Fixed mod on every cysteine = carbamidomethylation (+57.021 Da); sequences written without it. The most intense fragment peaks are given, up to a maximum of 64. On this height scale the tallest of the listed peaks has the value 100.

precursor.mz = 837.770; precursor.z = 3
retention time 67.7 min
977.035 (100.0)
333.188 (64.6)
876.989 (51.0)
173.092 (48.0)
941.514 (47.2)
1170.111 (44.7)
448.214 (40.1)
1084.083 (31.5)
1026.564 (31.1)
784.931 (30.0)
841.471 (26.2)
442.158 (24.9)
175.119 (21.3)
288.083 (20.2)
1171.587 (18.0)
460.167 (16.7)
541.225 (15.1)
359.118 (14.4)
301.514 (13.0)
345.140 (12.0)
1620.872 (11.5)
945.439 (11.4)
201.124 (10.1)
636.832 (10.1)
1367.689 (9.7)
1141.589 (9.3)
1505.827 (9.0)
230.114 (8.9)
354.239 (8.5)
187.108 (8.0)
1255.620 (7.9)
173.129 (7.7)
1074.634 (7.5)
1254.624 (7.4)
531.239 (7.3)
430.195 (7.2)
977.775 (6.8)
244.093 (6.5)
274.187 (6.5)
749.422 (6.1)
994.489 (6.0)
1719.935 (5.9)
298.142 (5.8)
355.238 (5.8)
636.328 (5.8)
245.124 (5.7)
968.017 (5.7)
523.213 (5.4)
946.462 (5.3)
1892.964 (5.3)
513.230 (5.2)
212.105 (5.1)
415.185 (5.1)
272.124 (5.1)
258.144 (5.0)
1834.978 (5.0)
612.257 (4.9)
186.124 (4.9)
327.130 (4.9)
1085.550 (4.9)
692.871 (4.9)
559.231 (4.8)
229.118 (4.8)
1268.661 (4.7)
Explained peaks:
173.092  b2
175.119  y1
212.105  b3-H2O
230.114  b3
244.093  int. AGD
245.124  y2-NH3
272.124  int. AEA
288.083  int. GDD
327.130  b4-H2O
333.188  y3
345.140  b4
359.118  int. AGDD
415.185  int. DVAE
442.158  b5-H2O
448.214  y4
460.167  b5
531.239  a6
541.225  b6-H2O
559.231  b6
612.257  b7-H2O
636.328  y11++
692.871  y12++
784.931  y14++
841.471  y15++
876.989  y16++
941.514  y17++
945.439  y8
968.017  y18-H2O++
977.035  y18++
1026.564  y19++
1084.083  y20++
1141.589  y21++
1170.111  y22++
1254.624  y11-NH3
1255.620  y11-NH3 13C
1367.689  y12-NH3
Best candidate: TAGDDVAEALALLGIRPVWDDASR
Match probability: 0.99
Elemental formula: C109H175N31O37
Cleavages seen: 15 of 23
Observed mass: 2510.288 Da

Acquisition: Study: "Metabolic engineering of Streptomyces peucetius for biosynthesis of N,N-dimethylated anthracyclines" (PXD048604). The sample comes from Streptomyces peucetius subsp. caesius. For digestion, trypsin was used. Spectra from Q Exactive HF, fragmentation method HCD.